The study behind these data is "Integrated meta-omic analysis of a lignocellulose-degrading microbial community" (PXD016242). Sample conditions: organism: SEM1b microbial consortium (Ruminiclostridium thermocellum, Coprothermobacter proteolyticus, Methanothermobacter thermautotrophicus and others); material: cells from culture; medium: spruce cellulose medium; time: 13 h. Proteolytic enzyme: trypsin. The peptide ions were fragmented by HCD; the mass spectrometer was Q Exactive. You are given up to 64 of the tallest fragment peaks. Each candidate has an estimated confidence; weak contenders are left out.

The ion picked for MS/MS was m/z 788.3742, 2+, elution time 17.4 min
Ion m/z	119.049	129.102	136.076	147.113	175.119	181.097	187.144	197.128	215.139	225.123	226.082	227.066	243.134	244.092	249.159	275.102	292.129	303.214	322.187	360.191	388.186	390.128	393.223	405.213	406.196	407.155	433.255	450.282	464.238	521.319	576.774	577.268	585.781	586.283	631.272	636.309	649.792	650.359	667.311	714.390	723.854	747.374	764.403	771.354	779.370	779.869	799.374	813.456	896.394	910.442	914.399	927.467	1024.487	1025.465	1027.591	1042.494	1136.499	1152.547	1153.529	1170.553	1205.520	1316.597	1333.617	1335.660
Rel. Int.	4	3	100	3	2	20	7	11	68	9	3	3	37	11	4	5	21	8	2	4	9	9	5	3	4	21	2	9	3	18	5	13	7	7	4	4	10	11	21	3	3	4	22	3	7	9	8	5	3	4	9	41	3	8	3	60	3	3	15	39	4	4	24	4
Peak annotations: 147.113 y1, 303.214 y2, 450.282 y3, 521.319 y4, 650.359 y5, 764.403 y6, 927.467 y7, 464.238 y7 2+, 1042.494 y8, 1170.553 y9, 585.781 y9 2+, 1333.617 y10, 667.311 y10 2+, 723.854 y11 2+, 243.134 b2, 406.196 b3, 129.102 y1-H2O, 433.255 y3-NH3, 747.374 y6-NH3, 910.442 y7-NH3, 1024.487 y8-H2O, 1025.465 y8-NH3, 1152.547 y9-H2O, 1153.529 y9-NH3, 576.774 y9-H2O 2+, 577.268 y9-NH3 2+, 1316.597 y10-NH3, 225.123 b2-H2O, 388.186 b3-H2O, 631.272 b5-H2O, 215.139 a2, 779.370 precursor-H2O 2+, 244.092 int. QD, 292.129 int. YQ, 405.213 int. LYQ, 407.155 int. YQD, 136.076 immonium Y, 586.283 y9 2+ 13C, 779.869 precursor-H2O 2+ 13C
Sequence: ELYQDYNEAFRK
How sure: confident, 99%
Calculated monoisotopic mass: 1574.7365 Da | Explained intensity: 82% | Cleavages seen: 11 of 11 | Source protein: Sulfate ABC transporter, periplasmic sulfate-binding protein (Cthe_2531, A3DIF4) | Organism: Acetivibrio thermocellus | Residues whose order the peaks leave open: none